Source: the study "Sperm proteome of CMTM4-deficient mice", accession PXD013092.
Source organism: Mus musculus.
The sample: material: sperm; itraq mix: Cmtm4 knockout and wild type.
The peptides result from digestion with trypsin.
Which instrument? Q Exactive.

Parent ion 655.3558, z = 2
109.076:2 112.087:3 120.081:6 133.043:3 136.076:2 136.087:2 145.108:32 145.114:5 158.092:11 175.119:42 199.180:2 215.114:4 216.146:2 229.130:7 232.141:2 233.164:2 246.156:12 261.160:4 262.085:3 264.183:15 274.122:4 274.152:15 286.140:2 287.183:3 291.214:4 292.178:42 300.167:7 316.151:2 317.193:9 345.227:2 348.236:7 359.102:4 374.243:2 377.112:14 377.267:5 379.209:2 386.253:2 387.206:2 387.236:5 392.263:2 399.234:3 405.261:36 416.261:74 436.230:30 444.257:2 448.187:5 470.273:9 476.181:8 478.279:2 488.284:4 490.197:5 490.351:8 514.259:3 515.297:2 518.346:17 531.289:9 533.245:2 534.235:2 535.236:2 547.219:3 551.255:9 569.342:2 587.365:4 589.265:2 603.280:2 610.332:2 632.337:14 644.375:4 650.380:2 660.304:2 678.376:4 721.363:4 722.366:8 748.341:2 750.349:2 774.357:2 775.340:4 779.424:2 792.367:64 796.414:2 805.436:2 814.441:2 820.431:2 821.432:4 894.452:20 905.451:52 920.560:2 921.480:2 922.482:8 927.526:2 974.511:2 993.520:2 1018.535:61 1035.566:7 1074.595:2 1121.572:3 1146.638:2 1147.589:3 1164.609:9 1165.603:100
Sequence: [iTRAQ4plex]-FLIC[Carbamidomethyl]TDVAAR
ID confidence: 99%
Not ruled out: none
Modifications: an iTRAQ 4-plex tag on the N-terminus and carbamidomethylation on C4
Molecular formula: C55[13C]3H96N15[15N]O16S
Calculated mass: 1308.6982 Da
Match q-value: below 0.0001
What each peak is: 112.087 = imm R-NH3; 120.081 = imm F; 133.043 = imm C(cam); 145.108 = cleaved tag; 158.092 = y1-NH3; 175.119 = y1; 229.130 = y2-NH3; 246.156 = y2; 262.085 = internal C[Carbamidomethyl]T; 264.183 = a1; 274.122 = internal IC[Carbamidomethyl]; 286.140 = internal DVA; 292.178 = b1; 300.167 = y3-NH3; 316.151 = internal TDV; 317.193 = y3; 359.102 = internal C[Carbamidomethyl]TD-H2O; 377.112 = internal C[Carbamidomethyl]TD; 377.267 = a2; 387.206 = internal LIC[Carbamidomethyl]; 399.234 = y4-NH3; 405.261 = b2; 416.261 = y4; 476.181 = internal C[Carbamidomethyl]TDV; 490.197 = internal IC[Carbamidomethyl]TD; 490.351 = a3; 514.259 = y5-NH3; 518.346 = b3; 531.289 = y5; 632.337 = y6; 650.380 = a4; 678.376 = b4; 774.357 = y7-H2O; 775.340 = y7-NH3; 779.424 = b5; 792.367 = y7; 894.452 = b6; 905.451 = y8; 993.520 = b7; 1018.535 = y9